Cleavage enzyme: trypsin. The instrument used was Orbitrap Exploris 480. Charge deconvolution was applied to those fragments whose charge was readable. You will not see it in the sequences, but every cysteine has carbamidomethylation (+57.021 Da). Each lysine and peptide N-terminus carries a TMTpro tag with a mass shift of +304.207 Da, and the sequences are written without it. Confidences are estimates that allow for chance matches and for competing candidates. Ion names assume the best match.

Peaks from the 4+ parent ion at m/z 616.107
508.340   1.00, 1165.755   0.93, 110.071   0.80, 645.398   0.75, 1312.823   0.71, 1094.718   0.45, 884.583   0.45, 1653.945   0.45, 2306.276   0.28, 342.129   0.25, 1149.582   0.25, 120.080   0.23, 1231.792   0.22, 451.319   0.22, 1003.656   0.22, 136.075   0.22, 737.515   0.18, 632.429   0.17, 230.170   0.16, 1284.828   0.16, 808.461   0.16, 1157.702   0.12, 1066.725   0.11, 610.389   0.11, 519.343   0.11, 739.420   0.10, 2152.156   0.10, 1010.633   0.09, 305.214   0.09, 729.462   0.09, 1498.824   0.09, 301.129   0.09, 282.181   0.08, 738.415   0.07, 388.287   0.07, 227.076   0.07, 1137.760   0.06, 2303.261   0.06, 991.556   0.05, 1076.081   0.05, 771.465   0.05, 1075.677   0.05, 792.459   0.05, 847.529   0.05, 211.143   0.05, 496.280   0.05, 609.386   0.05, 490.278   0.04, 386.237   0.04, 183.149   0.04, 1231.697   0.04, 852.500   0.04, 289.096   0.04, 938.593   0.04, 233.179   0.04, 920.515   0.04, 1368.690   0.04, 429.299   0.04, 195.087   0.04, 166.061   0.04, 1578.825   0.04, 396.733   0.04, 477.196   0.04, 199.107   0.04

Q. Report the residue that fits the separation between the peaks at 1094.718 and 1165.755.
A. Measured gap 71.037 versus residue mass 71.037: a match to alanine (A).

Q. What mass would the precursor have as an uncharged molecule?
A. Applying (m/z − 1.00728) × 4 yields 2460.399 Da.

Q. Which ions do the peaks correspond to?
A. imm H = 110.071 | imm F = 120.080 | imm Y = 136.075 | internal PL-CO = 183.149 | internal HG = 195.087 | internal PL = 211.143 | internal PLA = 282.181 | internal YH = 301.129 | cleaved tag = 305.214 | internal PED = 342.129 | y1 = 451.319 | y2 = 508.340 | y3 = 645.398 | b1 = 737.515 | y4 = 808.461 | b2 = 884.583 | a4 = 1066.725 | b4 = 1094.718 | a5 = 1137.760 | y7 = 1149.582 | b5 = 1165.755 | a6 = 1284.828 | b6 = 1312.823 | b9 = 1653.945

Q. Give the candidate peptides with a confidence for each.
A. KFPLAFPEDYHGK (99%)

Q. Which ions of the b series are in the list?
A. b1, b2, b4, b5, b6 and b9.

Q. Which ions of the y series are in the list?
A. y1, y2, y3, y4 and y7.